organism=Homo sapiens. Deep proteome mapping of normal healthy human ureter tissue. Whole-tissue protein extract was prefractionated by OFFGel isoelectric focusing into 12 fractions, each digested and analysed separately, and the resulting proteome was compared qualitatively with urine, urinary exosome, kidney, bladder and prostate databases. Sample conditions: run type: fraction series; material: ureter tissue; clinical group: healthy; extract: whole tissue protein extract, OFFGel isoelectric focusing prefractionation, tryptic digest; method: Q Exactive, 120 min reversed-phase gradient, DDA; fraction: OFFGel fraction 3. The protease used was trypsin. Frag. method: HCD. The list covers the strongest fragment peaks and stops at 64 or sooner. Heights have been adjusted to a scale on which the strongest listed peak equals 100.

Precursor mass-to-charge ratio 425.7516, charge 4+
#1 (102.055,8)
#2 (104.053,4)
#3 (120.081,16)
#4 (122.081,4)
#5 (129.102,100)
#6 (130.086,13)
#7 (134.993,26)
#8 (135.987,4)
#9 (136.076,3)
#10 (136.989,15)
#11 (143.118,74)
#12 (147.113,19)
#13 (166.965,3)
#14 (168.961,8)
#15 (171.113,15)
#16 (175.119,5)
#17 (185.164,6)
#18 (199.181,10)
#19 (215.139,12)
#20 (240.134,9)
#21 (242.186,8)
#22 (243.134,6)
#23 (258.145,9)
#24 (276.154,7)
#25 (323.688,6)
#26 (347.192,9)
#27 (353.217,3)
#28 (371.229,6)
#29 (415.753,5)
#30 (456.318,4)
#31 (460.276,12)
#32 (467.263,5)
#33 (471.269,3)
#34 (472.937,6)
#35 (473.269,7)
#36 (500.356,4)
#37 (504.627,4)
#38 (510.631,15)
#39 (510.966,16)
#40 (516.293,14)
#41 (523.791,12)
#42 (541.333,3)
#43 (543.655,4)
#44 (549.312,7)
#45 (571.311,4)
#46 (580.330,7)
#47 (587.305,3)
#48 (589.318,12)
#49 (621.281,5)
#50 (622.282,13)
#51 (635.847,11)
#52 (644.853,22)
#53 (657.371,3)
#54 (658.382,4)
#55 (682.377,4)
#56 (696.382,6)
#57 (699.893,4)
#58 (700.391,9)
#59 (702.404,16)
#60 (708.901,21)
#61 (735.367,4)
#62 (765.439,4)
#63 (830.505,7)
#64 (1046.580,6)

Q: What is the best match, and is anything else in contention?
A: AVLKELSEKLELAEK
How sure: 0.99

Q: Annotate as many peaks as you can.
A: y1 (147.113); y2 (276.154); y3 (347.192); y4 (460.276); y5 (589.318); y6 (702.404); y7 (830.505); y7 2+ (415.753); y9 (1046.580); y9 2+ (523.791); y10 2+ (580.330); y11 2+ (644.853); y12 2+ (708.901); y12 3+ (472.937); y13 2+ (765.439); y13 3+ (510.631); y14 3+ (543.655); b2 (171.113); b5 (541.333); b7 2+ (371.229); y1-H2O (129.102); y1-NH3 (130.086); y2-H2O (258.145); y5-H2O (571.311); y8-H2O 2+ (471.269); y11-H2O 2+ (635.847); y12-H2O 2+ (699.893); y12-NH3 2+ (700.391); a2 (143.118); internal EL-CO (215.139); internal LK (242.186); internal EL (243.134); imm(E) (102.055); y12 3+ 13C (473.269); y13 3+ 13C (510.966)

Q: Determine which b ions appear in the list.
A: b2, b5 and b7.

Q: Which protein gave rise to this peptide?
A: Optineurin (OPTN, Q96CV9), residues 421 to 435.